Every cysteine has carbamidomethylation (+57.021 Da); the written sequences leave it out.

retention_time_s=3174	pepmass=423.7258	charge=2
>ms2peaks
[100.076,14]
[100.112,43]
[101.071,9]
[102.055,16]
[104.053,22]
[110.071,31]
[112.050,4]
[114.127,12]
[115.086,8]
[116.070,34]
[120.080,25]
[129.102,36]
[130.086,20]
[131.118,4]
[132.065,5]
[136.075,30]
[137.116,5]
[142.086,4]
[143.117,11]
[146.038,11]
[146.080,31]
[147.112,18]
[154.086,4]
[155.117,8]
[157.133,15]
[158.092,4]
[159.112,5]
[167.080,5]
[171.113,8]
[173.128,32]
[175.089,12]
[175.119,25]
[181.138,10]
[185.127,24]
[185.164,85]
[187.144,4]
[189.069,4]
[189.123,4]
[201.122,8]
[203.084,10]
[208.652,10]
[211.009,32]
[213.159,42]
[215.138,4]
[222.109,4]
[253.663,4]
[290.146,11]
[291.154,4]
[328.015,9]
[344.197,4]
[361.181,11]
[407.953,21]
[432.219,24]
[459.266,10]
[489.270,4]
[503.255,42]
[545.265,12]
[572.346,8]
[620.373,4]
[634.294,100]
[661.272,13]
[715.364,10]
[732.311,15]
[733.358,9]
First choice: LVMAAAN(deam)R [99%]
Elemental formula: C35H63N11O11S
Error: -6.9 ppm
Share of listed intensity explained: 36%
Species: Homo sapiens
Residues the ladder does not order: none
Interpreted peaks: [(175.119, "y1"), (290.146, "y2"), (361.181, "y3"), (432.219, "y4"), (503.255, "y5"), (634.294, "y6"), (733.358, "y7"), (213.159, "b2"), (344.197, "b3"), (158.092, "y1-NH3"), (185.164, "a2"), (104.053, "imm(M)")]

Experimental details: The material is from Homo sapiens. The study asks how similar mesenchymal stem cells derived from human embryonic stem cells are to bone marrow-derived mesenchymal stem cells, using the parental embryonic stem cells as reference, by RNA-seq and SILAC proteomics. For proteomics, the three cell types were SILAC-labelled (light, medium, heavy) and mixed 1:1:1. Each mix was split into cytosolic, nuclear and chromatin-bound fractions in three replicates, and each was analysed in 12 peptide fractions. Sample conditions: material: cultured cells; method: SILAC triplex (light, medium, heavy), Q Exactive HCD DDA; mixed cell types: embryonic stem cells, embryonic stem cell-derived MSC, bone marrow-derived MSC; extract: cytosolic protein fraction; fraction: 10. Proteolytic enzyme: trypsin. Fragmentation: HCD.